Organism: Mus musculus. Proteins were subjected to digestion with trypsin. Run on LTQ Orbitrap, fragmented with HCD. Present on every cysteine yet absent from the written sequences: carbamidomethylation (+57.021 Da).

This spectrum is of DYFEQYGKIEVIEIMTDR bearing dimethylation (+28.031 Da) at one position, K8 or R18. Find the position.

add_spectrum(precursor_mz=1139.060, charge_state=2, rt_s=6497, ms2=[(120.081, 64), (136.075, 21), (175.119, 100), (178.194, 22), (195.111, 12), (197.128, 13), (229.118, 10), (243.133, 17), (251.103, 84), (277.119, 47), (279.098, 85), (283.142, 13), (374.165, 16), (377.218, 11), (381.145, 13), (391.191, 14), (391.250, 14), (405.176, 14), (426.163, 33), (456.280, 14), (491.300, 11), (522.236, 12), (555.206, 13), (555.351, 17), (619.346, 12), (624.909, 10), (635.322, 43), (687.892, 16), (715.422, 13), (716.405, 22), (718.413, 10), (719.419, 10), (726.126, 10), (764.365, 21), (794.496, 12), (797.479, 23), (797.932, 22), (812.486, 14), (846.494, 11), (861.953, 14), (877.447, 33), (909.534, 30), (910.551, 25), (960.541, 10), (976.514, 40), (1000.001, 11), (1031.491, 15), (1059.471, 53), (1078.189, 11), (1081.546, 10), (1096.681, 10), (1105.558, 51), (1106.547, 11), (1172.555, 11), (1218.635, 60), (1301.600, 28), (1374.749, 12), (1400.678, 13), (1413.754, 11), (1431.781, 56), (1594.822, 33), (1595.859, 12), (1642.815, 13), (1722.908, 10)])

y1 at 175.119, b8 at 1059.471 and y10 at 1218.635 can be explained by K8 but not by R18. The site turns out to be K8: DYFEQYGK(me2)IEVIEIMTDR.

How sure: probable
Assignments: immonium F 120.08, immonium Y 136.08, y1 175.12, EV internal 229.12, IE internal 243.13, a2 251.10, FE internal 277.12, b2 279.10, y3-NH3 374.17, YGK(me2) internal 377.22, y3 391.19, FEQ internal 405.18, b3 426.16, GK(me2)IE internal 456.28, y4 522.24, b4 555.21, y5 635.32, y11^2 687.89, y12^2 716.41, y6 764.37, y13^2 797.93, y14^2 861.95, y7 877.45, y8 976.51, y16^2 1000.00, b8 1059.47, y17^2 1081.55, y9 1105.56, b9 1172.56, y10 1218.64, b10 1301.60, y11 1374.75, b11 1400.68, y12-H2O 1413.75, y12 1431.78, y13 1594.82, b13 1642.82, y14 1722.91